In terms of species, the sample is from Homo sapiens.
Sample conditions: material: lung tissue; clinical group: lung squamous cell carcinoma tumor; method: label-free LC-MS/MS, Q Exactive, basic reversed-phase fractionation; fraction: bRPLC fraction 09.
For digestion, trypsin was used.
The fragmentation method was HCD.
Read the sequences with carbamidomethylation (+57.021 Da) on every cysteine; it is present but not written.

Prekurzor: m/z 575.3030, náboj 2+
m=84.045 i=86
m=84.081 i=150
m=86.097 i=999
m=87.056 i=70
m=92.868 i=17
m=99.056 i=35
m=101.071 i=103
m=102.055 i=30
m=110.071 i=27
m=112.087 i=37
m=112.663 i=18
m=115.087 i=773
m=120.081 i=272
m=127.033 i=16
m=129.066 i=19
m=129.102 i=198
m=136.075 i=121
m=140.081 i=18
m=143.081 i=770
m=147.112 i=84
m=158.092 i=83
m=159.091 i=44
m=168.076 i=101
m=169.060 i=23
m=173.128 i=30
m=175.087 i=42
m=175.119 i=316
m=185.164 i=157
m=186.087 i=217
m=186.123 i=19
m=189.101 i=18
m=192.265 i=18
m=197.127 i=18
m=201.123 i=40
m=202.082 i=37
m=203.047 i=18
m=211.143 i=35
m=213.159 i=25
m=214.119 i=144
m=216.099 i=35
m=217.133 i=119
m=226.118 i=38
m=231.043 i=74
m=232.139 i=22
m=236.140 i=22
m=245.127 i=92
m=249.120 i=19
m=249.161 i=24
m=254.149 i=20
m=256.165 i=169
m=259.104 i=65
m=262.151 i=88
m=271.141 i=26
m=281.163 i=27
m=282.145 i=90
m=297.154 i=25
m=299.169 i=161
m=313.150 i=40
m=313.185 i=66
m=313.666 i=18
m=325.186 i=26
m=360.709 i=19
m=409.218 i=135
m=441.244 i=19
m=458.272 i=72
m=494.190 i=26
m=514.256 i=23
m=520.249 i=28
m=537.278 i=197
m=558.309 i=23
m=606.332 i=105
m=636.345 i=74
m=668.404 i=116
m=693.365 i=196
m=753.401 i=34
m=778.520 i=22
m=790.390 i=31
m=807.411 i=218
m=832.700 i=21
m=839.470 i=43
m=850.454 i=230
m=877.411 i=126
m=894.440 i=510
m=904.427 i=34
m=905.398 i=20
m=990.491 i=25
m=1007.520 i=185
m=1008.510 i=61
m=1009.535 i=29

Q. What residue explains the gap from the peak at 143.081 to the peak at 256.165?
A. The interval measures 113.084 and matches leucine or isoleucine (L/I), residue mass 113.084.

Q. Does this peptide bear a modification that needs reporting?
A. Yes, as follows: carbamylation on the N-terminus.

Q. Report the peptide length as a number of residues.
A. A total of 10 residues.

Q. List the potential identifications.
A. [Carbamyl]-VLSNGVQFSR
Confidence: 0.99
Other candidates: none

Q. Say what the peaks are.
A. y1 175.119, y2 262.151, y3 409.218, y4 537.278, y5 636.345, y6 693.365, y7 807.411, y8 894.440, y9 1007.520, b1 143.081, b2 256.165, b5 514.256, y1-NH3 158.092, y2-NH3 245.127, y4-NH3 520.249, y7-NH3 790.390, y8-NH3 877.411, y9-NH3 990.491, b3-H2O 325.186, a1 115.087, internal LS-CO 173.128, internal LS 201.123, internal SN 202.082, internal SNG 259.104, internal NGV 271.141, imm Q-NH3 84.045, imm L/I 86.097, imm N 87.056, imm Q 101.071, imm R-NH3 112.087, imm F 120.081

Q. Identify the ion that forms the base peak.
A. The peak at m/z 86.097 is imm L/I: the immonium ion of leucine or isoleucine.

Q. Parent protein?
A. Galactose mutarotase (GALM, Q96C23), residues 122 to 131.

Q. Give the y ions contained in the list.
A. y1, y2, y3, y4, y5, y6, y7, y8 and y9.

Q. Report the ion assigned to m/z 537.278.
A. At m/z 537.278: y4, corresponding to the last 4 residues (QFSR), charge 1+.